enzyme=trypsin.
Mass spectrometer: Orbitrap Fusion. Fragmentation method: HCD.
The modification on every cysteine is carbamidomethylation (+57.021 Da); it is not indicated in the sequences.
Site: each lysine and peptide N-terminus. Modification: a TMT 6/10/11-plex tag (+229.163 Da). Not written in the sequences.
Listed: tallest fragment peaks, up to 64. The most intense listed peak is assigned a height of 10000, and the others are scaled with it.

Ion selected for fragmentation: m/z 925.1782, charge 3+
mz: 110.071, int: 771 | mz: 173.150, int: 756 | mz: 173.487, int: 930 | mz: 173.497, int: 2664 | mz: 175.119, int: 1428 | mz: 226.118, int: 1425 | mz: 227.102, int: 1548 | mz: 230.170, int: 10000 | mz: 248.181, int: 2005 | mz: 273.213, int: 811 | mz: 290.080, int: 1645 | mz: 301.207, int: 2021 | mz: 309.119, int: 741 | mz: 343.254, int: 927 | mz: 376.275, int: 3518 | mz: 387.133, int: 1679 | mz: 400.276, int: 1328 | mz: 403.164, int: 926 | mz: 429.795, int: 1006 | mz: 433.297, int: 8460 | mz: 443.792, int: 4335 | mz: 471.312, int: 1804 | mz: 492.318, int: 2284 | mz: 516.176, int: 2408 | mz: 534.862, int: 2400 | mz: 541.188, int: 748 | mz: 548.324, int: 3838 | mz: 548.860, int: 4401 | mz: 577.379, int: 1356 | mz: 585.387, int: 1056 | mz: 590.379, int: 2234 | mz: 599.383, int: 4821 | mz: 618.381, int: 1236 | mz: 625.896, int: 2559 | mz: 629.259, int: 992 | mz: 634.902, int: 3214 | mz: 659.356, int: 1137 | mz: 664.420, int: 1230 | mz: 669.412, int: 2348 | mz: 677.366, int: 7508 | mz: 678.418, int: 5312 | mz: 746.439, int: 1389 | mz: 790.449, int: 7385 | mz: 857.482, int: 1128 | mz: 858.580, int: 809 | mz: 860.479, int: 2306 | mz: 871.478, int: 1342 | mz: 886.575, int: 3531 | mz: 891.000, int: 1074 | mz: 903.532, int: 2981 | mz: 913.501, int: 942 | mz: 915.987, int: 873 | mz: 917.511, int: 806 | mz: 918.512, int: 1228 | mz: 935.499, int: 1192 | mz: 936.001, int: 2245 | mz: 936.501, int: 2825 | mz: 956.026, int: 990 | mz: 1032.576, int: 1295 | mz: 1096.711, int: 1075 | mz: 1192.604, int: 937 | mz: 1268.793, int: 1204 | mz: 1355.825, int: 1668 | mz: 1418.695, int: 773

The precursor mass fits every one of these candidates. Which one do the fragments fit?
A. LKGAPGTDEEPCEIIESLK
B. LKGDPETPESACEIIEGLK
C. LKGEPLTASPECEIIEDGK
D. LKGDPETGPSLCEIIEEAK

Answer: C
Counting the matched b and y ions gives 3 for A, 2 for B, 22 for C and 3 for D.

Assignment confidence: 99%
Ions assigned:
mz,ion
376.275,y1
433.297,y2
548.324,y3
677.366,y4
790.449,y5
903.532,y6
1032.576,y7
1192.604,y8
1418.695,y10
343.254,b1
886.575,b4
443.792,b4++
492.318,b5++
1096.711,b6
548.860,b6++
599.383,b7++
1268.793,b8
634.902,b8++
1355.825,b9
678.418,b9++
871.478,b12++
936.001,b13++
659.356,y4-H2O
590.379,b7-H2O++
625.896,b8-H2O++
669.412,b9-H2O++
858.580,a4
227.102,internal EP
290.080,internal EC
387.133,internal PEC
403.164,internal CEI
516.176,internal PECE
629.259,internal PECEI
230.170,cleaved tag
936.501,b13++ iso1